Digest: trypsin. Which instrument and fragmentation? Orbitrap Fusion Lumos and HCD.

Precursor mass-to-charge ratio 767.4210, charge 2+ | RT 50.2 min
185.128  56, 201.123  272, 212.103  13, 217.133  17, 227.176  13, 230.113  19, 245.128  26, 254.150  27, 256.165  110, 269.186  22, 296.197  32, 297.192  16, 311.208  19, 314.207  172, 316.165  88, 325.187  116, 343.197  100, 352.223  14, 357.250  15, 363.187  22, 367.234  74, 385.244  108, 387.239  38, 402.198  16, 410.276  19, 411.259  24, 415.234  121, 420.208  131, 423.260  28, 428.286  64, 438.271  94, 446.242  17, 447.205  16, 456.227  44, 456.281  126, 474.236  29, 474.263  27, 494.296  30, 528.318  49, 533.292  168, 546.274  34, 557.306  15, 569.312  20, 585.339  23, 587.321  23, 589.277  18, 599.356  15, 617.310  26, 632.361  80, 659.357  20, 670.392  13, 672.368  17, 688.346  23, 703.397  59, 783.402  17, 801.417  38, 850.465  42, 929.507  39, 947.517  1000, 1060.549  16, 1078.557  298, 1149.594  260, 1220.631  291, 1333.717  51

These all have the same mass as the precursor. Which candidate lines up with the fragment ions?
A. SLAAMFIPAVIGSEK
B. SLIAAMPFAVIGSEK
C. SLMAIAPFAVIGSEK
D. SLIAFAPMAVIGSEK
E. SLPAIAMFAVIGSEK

Chosen: B (SLIAAMPFAVIGSEK). The number of matched b and y ions is 9 for A, 17 for B, 11 for C, 11 for D and 8 for E.

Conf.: 99%
Annotation: y3 = 363.187, y4 = 420.208, y5 = 533.292, y6 = 632.361, y7 = 703.397, y8 = 850.465, y9 = 947.517, y9^2 = 474.263, y10 = 1078.557, y11 = 1149.594, y12 = 1220.631, y13 = 1333.717, b2 = 201.123, b3 = 314.207, b4 = 385.244, b5 = 456.281, b6 = 587.321, y4-18 = 402.198, y7-18^2 = 343.197, y9-18 = 929.507, y10-18 = 1060.549, b3-18 = 296.197, b4-18 = 367.234, b5-18 = 438.271, b6-18 = 569.312, a4 = 357.250, a5 = 428.286, IA internal = 185.128, PF-28 internal = 217.133, LI internal = 227.176, PF internal = 245.128, IAA internal = 256.165, PFA internal = 316.165, PFAV internal = 415.234, AMPF internal = 447.205, PFAVI internal = 528.318, PFAVIG internal = 585.339